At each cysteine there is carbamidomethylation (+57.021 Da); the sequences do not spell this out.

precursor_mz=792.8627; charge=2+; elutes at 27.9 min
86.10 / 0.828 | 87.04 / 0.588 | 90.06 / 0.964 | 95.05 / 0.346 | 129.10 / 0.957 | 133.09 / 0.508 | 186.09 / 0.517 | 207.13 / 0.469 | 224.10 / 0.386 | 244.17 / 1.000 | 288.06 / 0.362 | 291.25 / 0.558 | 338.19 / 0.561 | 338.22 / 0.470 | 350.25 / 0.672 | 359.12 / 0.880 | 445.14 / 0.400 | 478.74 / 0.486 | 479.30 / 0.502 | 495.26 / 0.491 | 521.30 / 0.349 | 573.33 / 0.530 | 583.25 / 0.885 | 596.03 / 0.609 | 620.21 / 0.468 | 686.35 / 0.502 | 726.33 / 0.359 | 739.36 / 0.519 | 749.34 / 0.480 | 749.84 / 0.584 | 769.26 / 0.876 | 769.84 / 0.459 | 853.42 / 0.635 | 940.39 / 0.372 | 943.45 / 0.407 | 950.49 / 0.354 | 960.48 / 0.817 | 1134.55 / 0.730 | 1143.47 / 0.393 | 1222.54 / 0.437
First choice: SGGKLDFLFFGQCS with a sodium ion in place of a proton (+21.982 Da); the site is not settled
Posterior probability: 40%
Competing matches: another sequence or form (prob. 60%)
Assignments:
mz,ion
86.10,imm L/I
1134.55,b10
749.84,y13^2 iso1
749.34,y13^2

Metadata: Protein cleavage by trypsin. Fragmentation used: CID.